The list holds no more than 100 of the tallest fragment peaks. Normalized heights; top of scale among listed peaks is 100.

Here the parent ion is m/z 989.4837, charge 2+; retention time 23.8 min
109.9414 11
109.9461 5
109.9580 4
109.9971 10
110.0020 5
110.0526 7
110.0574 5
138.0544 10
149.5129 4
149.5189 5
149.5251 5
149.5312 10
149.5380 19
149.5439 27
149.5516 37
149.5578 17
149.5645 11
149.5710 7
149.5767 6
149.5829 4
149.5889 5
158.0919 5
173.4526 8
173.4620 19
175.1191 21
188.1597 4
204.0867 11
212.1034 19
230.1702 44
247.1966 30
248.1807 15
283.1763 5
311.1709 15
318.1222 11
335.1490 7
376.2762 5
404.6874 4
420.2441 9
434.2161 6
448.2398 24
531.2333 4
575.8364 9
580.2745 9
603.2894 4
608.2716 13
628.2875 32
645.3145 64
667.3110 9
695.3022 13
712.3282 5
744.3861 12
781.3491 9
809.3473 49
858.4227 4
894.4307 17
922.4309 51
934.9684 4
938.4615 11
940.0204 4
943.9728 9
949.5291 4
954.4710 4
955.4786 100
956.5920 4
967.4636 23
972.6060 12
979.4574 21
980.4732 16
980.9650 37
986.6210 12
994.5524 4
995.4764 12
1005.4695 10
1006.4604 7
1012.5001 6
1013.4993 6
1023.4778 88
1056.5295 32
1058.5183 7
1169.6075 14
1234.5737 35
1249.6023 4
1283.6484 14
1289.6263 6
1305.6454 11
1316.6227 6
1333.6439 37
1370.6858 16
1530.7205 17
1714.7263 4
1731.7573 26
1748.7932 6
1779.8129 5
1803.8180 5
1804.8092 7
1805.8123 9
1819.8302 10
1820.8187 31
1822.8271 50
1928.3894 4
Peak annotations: y1-NH3 (158.0919); y1 (175.1191); int. PN (212.1034); cleaved tag (230.1702); int. PNV (311.1709); y2-NH3 (318.1222); y2 (335.1490); a1 (420.2441); y3 (434.2161); b1 (448.2398); y4-NH3 (531.2333); a2 (580.2745); b2 (608.2716); y5-NH3 (628.2875); y5 (645.3145); a3 (667.3110); b3 (695.3022); y6 (744.3861); a4 (781.3491); b4 (809.3473); y7 (858.4227); a5 (894.4307); b5 (922.4309); y8-NH3 (938.4615); y8 (955.4786); precursor-H2O^2 (980.4732); precursor-NH3^2 (980.9650); a6 (995.4764); b6-H2O (1005.4695); b6-NH3 (1006.4604); b6 (1023.4778); y9 (1056.5295); y10 (1169.6075); b8 (1234.5737); y11 (1283.6484); a9 (1305.6454); b9-NH3 (1316.6227); b9 (1333.6439); y12 (1370.6858); y13 (1530.7205)
Plausible peptides:
* (tmt)-W(diox)C(cam)SNLTPNVPNVC(cam)R [0.90]
PTMs: a TMT 6/10/11-plex tag on the N-terminus, dioxidation on W1, carbamidomethylation on C2 and carbamidomethylation on C13
Molecular formula: C80[13C]4H133N24[15N]O26S2
Calculated mass: 1976.9400 Da
Error: +6.5 ppm
Explained intensity: 59%
Bonds covered: 12 of 13
Protein: Sperm acrosome membrane-associated protein 3 (SPACA3, Q8IXA5)
Species: Homo sapiens
Precursor neutral mass: 1976.953 Da

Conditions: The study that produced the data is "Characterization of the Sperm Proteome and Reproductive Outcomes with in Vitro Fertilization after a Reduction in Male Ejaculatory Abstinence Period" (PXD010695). The sample derives from Homo sapiens. The sample: material: sperm from semen; clinical group: normal. The protease here was trypsin. Fragmentation by HCD; spectra measured on Orbitrap Fusion.